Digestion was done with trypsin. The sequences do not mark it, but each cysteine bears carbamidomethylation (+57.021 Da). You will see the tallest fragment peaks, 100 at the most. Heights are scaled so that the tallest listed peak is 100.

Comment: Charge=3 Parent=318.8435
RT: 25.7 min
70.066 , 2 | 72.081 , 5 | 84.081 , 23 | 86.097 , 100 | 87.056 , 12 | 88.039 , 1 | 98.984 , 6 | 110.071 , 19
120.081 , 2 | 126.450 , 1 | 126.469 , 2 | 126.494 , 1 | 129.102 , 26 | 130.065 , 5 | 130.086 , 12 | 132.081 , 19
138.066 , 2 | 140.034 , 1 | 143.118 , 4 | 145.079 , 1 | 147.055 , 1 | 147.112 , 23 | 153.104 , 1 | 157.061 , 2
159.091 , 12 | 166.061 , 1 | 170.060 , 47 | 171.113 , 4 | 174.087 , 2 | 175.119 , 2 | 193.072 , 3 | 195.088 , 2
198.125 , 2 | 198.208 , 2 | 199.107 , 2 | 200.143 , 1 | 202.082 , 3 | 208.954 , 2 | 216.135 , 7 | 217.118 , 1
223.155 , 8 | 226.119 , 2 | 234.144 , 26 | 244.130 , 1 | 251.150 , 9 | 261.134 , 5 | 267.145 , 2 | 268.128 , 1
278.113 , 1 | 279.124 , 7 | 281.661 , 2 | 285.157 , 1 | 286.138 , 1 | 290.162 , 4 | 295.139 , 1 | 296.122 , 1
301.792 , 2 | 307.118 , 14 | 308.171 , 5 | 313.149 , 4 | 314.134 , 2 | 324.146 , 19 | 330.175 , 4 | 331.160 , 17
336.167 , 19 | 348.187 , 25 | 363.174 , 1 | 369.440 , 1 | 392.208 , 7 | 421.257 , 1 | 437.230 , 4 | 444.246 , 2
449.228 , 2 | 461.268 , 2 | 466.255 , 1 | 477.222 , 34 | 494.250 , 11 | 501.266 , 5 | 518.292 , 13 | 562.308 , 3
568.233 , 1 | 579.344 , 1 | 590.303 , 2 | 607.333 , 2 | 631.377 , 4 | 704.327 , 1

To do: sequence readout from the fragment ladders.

The 3+ precursor at m/z 318.8435 corresponds to a neutral mass of 953.509 Da.

y series, read from the C-terminus, beginning at water plus a proton (19.018):
y1 147.112: +128.094 = K
y2 234.144: +87.032 = S
y3 348.187: +114.043 = N
y4 461.268: +113.081 = L/I
y5 518.292: +57.024 = G
y6 631.377: +113.085 = L/I
Interval from the last y ion to the full peptide (MH+): 323.14 = tentatively H + W, order unknown

Beginning at a proton (1.007), read the b ions from the N-terminus:
b2 324.146: +323.139 = tentatively H + W, order unknown
b3 437.230: +113.084 = L/I
b4 494.250: +57.020 = G
b5 607.333: +113.083 = L/I
Last b ion to MH+ minus water: 329.17 = a gap, not read here

Together the steps give <gap 323.139>LGLNSK, with each open stretch written as its mass. I and L are not distinguished.

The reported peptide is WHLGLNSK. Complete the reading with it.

WH accounts for the 323.139 gap (calc. 323.138).
Whole peptide: calculated 953.508 Da, measured 953.509.

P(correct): 99%
Peak assignments: {"84.08": "immonium K-NH3", "86.10": "immonium L/I", "87.06": "immonium N", "110.07": "immonium H", "129.10": "y1-H2O", "130.09": "y1-NH3", "143.12": "internal-LG-CO", "147.11": "y1", "159.09": "immonium W", "171.11": "internal-LG", "174.09": "internal-NS-CO", "202.08": "internal-NS", "216.14": "y2-H2O", "217.12": "y2-NH3", "223.16": "internal-HL-CO", "234.14": "y2", "251.15": "internal-HL", "285.16": "internal-GLN", "308.17": "internal-HLG", "324.15": "b2", "330.18": "y3-H2O", "331.16": "y3-NH3", "348.19": "y3", "421.26": "internal-HLGL", "437.23": "b3", "444.25": "y4-NH3", "461.27": "y4", "466.26": "a4", "494.25": "b4", "501.27": "y5-NH3", "518.29": "y5", "607.33": "b5", "631.38": "y6"}